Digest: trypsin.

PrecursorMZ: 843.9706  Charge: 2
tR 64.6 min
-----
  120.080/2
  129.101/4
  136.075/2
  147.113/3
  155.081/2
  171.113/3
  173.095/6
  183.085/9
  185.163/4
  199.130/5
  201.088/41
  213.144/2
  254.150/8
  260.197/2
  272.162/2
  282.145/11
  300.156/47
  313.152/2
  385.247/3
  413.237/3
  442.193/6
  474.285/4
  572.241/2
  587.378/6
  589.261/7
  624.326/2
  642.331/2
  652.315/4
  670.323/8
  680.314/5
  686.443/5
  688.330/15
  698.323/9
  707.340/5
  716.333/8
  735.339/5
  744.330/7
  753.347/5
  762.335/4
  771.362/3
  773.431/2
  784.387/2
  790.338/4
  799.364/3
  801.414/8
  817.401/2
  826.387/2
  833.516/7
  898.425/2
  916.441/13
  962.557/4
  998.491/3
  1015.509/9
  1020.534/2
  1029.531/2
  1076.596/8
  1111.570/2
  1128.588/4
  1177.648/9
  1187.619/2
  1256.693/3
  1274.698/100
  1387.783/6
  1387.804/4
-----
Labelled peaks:
- 120.080: imm. F
- 129.101: y1-H2O
- 147.113: y1
- 171.113: AV internal
- 173.095: a2
- 201.088: b2
- 260.197: y2
- 272.162: a3
- 282.145: b3-H2O
- 300.156: b3
- 313.152: PTN internal
- 385.247: a4
- 413.237: b4
- 442.193: PTNE internal
- 474.285: y4
- 587.378: y5
- 589.261: PTNEF internal
- 686.443: y6
- 688.330: PTNEFV internal
- 833.516: y7
- 962.557: y8
- 1076.596: y9
- 1177.648: y10
- 1256.693: y11-H2O
- 1274.698: y11
- 1387.783: y12
Peptide call: EAVIPTNEFVIDVIK
Estimated confidence: 0.99
Runners-up: none close
Mods: none; Calculated mass: 1685.9240 Da; Precursor error: +1.6 ppm; Matched intensity: 65%; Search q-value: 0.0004; Observed mass: 1685.927 Da; Order taken from the database: E1-A2, D12-V13